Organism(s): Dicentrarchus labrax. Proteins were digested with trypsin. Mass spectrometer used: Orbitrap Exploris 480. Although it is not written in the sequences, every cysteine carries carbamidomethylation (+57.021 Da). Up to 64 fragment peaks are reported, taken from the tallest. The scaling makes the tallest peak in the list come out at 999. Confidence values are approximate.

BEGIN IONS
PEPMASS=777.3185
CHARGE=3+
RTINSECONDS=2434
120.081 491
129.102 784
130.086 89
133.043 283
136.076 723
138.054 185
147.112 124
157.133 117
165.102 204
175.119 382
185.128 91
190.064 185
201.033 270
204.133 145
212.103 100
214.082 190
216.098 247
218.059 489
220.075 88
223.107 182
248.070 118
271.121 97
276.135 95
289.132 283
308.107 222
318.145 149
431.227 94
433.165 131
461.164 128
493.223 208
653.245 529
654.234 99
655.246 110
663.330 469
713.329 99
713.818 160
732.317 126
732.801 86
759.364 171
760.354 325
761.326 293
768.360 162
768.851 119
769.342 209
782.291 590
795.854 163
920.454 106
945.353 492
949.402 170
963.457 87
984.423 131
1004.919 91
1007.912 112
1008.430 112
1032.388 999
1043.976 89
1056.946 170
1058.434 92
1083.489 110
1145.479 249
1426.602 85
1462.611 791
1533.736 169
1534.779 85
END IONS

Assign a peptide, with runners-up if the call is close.
GCSQFCKPGYISYECSCAR (prob. 99%)

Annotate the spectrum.
175.119	y1
493.223	y4
653.245	y5
782.291	y6
945.353	y7
1032.388	y8
1145.479	y9
1462.611	y12
795.854	y13^2+
949.402	y15^2+
1056.946	y17^2+
218.059	b2
1004.919	y16-NH3^2+
190.064	a2
216.098	internal SQ
220.075	internal CS-CO
248.070	internal CS
276.135	internal QF
289.132	internal CK
308.107	internal FC
318.145	internal PGY
431.227	internal PGYI
120.081	imm(F)
133.043	imm(C(cam))
136.076	imm(Y)

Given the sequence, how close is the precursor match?
Calculated m/z: 777.3201; error: -2.0 ppm.

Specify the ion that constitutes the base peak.
m/z 1032.388 is assigned as y8, that is, the last 8 residues (SYECSCAR), charge 1+.